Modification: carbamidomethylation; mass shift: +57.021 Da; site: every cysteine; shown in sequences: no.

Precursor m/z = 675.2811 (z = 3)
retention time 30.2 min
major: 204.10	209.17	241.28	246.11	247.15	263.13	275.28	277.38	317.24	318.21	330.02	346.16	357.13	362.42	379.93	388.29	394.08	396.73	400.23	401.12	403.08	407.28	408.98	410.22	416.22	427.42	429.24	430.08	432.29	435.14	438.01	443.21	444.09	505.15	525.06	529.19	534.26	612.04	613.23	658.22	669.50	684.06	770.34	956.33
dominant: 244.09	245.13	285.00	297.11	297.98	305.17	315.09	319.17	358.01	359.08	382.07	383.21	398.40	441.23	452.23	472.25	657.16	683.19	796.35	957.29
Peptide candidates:
  KYDDSNCGQCLACFTGK	firm
Share of listed intensity explained: 15%; Cleavages seen: 7 of 16; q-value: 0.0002; Source protein: Amidophosphoribosyltransferase (purF, P00497); Protein's organism: Bacillus subtilis; Measured neutral mass: 2022.821 Da
Fragment assignments:
204.10,y2
305.17,y3
407.28,b3
452.23,y4
669.50,prec-18^3+
683.19,y6
796.35,y7
956.33,y8

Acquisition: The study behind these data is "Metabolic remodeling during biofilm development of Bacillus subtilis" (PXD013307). Sample origin: Bacillus subtilis subsp. subtilis NCIB 3610 = ATCC 6051 = DSM 10. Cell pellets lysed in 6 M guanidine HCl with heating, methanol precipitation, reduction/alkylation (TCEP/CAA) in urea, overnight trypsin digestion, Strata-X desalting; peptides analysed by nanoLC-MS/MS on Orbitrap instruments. Conditions of this sample: strain: NCIB 3610; material: pellicle biofilm cells; time: 28 h. The sample was digested using trypsin. The peptide ions were fragmented by HCD. Fragment tolerance: 0.5 m/z.